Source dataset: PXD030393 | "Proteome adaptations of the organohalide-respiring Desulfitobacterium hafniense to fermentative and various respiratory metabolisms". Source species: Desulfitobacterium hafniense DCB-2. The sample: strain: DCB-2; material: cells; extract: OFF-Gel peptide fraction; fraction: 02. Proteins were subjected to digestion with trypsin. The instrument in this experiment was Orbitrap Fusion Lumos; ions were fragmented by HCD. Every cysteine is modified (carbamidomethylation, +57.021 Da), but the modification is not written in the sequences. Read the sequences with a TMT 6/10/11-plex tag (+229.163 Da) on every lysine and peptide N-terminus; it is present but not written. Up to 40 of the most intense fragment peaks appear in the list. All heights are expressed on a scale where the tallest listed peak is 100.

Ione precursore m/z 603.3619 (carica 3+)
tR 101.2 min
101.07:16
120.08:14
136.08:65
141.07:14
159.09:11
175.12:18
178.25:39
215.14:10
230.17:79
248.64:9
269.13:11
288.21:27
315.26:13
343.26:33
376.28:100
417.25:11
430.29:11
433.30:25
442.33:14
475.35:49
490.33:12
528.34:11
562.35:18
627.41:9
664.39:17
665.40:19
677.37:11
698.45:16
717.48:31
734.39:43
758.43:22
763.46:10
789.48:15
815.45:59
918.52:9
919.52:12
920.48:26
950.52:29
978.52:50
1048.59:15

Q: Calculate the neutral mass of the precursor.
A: By the relation M = (m/z − 1.00728) × 3, M is 1807.064 Da.

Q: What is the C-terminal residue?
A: K, that is, lysine.

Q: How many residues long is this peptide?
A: 12 residues.

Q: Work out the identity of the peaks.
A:
136.08 → imm(Y)
230.17 → cleaved tag
315.26 → a1
343.26 → b1
376.28 → y1
442.33 → b2
475.35 → y2
717.48 → y4
758.43 → b5
815.45 → b6
950.52 → a7
978.52 → b7

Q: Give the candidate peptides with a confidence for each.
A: LVNSDGYILEVK
Confidence: very strong

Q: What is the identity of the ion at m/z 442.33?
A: m/z 442.33 is assigned as b2, that is, the first 2 residues (LV), charge 1+.